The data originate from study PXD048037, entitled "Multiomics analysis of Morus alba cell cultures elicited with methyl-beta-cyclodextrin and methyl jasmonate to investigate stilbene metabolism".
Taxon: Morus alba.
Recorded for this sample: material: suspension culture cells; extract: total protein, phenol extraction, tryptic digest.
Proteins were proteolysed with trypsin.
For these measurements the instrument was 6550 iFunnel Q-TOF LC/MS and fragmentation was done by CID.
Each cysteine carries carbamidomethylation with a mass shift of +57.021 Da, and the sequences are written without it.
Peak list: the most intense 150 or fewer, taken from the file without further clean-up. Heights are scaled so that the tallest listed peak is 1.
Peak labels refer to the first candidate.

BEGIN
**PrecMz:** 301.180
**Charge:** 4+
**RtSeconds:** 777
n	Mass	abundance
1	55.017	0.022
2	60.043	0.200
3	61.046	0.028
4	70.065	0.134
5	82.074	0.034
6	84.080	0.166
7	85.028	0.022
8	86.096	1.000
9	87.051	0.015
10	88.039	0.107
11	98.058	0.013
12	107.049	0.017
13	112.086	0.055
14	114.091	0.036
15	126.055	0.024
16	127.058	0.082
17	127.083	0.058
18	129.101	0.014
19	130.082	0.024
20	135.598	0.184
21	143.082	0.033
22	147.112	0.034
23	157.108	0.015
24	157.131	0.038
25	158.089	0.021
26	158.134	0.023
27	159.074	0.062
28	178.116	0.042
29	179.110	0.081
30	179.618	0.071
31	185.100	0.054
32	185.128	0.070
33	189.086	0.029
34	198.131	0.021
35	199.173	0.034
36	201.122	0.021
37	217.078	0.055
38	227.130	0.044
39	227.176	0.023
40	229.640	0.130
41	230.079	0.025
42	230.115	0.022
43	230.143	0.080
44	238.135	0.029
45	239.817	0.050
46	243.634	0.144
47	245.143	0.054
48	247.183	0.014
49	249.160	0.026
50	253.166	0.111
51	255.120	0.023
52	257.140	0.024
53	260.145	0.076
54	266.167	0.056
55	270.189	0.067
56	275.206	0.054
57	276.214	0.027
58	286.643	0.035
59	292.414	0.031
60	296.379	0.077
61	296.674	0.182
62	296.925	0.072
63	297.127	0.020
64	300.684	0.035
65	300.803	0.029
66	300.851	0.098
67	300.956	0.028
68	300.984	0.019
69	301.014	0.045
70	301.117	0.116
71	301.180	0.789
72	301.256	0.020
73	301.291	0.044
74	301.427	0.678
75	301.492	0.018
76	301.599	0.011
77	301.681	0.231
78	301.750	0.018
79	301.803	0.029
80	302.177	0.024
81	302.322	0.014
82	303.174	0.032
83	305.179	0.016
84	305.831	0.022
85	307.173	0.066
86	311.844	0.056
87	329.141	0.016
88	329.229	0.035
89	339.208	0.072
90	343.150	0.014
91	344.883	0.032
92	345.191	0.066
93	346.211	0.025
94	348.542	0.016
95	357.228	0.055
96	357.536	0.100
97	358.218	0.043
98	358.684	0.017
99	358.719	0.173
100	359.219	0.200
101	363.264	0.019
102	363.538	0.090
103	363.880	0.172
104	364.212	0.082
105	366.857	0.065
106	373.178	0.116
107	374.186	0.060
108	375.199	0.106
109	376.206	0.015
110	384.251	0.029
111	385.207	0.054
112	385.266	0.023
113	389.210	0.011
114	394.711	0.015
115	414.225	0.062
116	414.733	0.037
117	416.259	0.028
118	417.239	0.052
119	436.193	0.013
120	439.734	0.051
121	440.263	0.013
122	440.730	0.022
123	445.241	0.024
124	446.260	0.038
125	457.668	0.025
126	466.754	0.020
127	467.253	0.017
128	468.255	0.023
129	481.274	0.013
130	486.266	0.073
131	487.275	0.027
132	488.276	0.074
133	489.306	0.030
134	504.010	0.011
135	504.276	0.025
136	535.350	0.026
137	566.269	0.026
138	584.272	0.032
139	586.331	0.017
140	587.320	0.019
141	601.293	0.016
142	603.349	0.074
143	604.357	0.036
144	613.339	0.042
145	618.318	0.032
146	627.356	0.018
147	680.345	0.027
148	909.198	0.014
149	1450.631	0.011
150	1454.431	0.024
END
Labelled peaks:
y1 147.112
y2 275.206
y5 603.349
y6^2 358.719
y8^2 466.754
y9^3 363.538
b2 270.189
b2^2 135.598
b3 357.228
b4 486.266
b4^2 243.634
y1-18 129.101
y7-18^2 414.225
y7-17^2 414.733
b2-17 253.166
b3-18 339.208
b4-18 468.255
a3 329.229
precursor-18^4 296.674
precursor-17^4 296.925
int(DNV) 329.141
int(RSE) 373.178
S immonium 60.043
K-17 immonium 84.080
L/I immonium 86.096
D immonium 88.039
R-17 immonium 112.086
S immonium isotope 61.046
y8^2 isotope 467.253
y5 isotope 604.357
Candidate: LRSEIDNVKK, confident
Modifications: none
Molecular formula: C51H92N16O17
Theoretical neutral mass: 1200.6826 Da
Intensity explained: 34%
Bonds covered: 7 of 9
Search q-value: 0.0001
From protein: Keratin, type II cytoskeletal 1 (KRT1, P04264)
Protein positions: 408-417